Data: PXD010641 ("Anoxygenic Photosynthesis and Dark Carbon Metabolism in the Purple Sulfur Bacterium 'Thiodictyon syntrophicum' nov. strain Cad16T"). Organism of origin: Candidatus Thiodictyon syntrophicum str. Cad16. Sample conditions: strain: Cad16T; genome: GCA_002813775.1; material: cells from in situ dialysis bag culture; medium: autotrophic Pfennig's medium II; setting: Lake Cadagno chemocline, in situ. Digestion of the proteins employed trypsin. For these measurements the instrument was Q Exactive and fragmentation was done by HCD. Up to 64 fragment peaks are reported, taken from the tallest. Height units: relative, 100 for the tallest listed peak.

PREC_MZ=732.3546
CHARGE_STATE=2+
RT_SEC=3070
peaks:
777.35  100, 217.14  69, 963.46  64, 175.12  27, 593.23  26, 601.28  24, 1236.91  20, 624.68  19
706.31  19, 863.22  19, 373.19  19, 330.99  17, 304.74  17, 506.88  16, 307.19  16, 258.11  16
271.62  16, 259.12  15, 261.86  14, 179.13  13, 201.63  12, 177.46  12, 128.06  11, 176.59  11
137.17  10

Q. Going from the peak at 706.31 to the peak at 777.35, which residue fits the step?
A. Difference 71.04, in line with alanine (A) (residue mass 71.04).

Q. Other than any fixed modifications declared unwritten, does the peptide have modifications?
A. The answer is no.

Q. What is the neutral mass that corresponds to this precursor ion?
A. In daltons, 1462.695, from (m/z − 1.00728) × 2.

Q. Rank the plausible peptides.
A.
- MIQQSVALGDMDR, high, 99%

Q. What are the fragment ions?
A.
175.12	y1
217.14	a2
373.19	b3
593.23	y5
601.28	y11-H2O 2+
706.31	y6
777.35	y7
963.46	y9

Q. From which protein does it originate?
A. Transcriptional regulator (THSYN_00310, A0A2K8U1Z8), residues 293 to 305.